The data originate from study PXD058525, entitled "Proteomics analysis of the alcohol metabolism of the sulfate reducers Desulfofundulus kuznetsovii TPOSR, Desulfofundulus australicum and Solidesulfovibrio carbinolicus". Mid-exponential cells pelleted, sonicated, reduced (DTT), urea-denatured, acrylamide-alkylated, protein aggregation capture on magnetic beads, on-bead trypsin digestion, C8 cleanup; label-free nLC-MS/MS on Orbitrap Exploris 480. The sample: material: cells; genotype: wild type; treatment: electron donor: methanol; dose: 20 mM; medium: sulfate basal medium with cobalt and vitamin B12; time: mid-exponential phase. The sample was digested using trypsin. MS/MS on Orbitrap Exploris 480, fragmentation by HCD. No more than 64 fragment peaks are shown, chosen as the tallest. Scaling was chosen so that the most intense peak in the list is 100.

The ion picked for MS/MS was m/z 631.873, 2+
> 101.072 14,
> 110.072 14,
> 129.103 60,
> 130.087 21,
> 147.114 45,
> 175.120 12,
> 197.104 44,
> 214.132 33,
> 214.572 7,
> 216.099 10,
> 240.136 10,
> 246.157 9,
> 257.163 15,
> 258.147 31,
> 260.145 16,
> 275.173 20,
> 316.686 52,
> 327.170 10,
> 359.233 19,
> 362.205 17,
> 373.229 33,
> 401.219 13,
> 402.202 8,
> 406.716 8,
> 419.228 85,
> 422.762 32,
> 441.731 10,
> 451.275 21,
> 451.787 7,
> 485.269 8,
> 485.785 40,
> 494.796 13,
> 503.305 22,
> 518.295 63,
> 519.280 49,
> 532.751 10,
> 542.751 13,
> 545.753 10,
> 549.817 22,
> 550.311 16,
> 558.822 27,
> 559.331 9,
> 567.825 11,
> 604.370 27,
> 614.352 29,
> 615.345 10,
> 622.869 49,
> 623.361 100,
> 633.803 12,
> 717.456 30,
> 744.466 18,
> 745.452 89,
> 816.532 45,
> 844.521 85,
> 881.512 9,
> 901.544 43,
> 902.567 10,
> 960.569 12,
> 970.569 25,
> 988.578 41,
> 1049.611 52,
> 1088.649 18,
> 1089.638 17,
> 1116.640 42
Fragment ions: 101.07: imm Q, 110.07: imm H, 129.10: y1-H2O, 130.09: y1-NH3, 147.11: y1, 197.10: b2-NH3, 214.13: b2, 216.10: int SQ, 257.16: y2-H2O, 258.15: y2-NH3, 275.17: y2, 316.69: b6++, 362.21: y3, 373.23: b7++, 401.22: y4-H2O, 402.20: y4-NH3, 419.23: y4, 422.76: b8++, 451.28: b9++, 485.79: b10-H2O++, 494.80: b10++, 518.30: y5, 519.28: b5, 549.82: b11-H2O++, 550.31: b11-NH3++, 558.82: b11++, 614.35: b6-H2O, 615.35: b6-NH3, 622.87: precursor-H2O++, 623.36: precursor-NH3++, 717.46: a7, 744.47: y7, 745.45: b7, 844.52: b8, 881.51: y8, 901.54: b9, 970.57: b10-H2O, 988.58: b10, 1049.61: y10, 1116.64: b11
Putative IDs:
1. GRPAHIIVGSQK (99%)
Theoretical neutral mass: 1261.7255 Da | Matched intensity: 81% | Cleavages seen: 9 of 11 | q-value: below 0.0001 | Precursor neutral mass: 1261.731 Da